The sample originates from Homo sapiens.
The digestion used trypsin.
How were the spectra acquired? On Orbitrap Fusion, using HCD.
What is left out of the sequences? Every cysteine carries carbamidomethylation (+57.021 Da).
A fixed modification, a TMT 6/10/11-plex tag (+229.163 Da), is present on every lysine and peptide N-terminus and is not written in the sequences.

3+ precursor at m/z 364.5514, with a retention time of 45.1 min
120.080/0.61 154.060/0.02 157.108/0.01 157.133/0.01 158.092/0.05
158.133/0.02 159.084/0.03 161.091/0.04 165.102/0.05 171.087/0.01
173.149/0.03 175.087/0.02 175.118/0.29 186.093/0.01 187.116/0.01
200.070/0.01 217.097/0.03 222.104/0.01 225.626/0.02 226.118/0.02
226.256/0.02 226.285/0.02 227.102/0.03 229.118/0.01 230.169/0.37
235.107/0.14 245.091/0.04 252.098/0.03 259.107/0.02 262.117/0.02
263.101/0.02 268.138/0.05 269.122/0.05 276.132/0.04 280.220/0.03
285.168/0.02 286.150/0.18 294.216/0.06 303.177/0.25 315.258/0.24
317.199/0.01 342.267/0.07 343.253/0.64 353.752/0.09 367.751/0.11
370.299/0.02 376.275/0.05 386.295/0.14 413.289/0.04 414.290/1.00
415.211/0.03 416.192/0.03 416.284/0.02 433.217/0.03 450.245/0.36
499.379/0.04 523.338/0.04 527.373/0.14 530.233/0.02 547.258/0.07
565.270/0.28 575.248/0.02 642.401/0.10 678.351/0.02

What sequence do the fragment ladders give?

For the precursor at m/z 364.5514 in charge state 3+, the neutral mass is 1090.632 Da.

From a start of water plus a proton (19.018), the y ions read from the C-terminal end:
y1 175.118: +156.100 = R
y2 303.177: +128.059 = Q
y3 450.245: +147.068 = F
y4 565.270: +115.025 = D
y5 678.351: +113.081 = L/I
Going from the last y ion to the whole peptide (MH+): 413.29 = a gap (could be A + L/I, after taking off the terminal +229.16, in either order)

b series, read from the N-terminus, beginning at a proton (1.007):
b1 343.253: +342.246 = L/I with the terminal +229.16
b2 414.290: +71.037 = A
b3 527.373: +113.083 = L/I
b4 642.401: +115.028 = D
From: last b ion; to: whole peptide (MH+ - H2O); difference: 431.23 = residues not identified by this step

Peptide matched to the spectrum: IALDFQR, computed mass 1090.634 Da. Caveat: nothing in these steps tells L from I.

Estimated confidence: confident
Matched peaks:
- 175.118: y1
- 303.177: y2
- 450.245: y3
- 225.626: y3++
- 565.270: y4
- 678.351: y5
- 343.253: b1
- 414.290: b2
- 527.373: b3
- 642.401: b4
- 157.108: y1-H2O
- 158.092: y1-NH3
- 285.168: y2-H2O
- 286.150: y2-NH3
- 433.217: y3-NH3
- 547.258: y4-H2O
- 315.258: a1
- 386.295: a2
- 499.379: a3
- 229.118: int LD
- 235.107: int DF-CO
- 263.101: int DF
- 276.132: int FQ
- 120.080: imm F
- 230.169: whole tag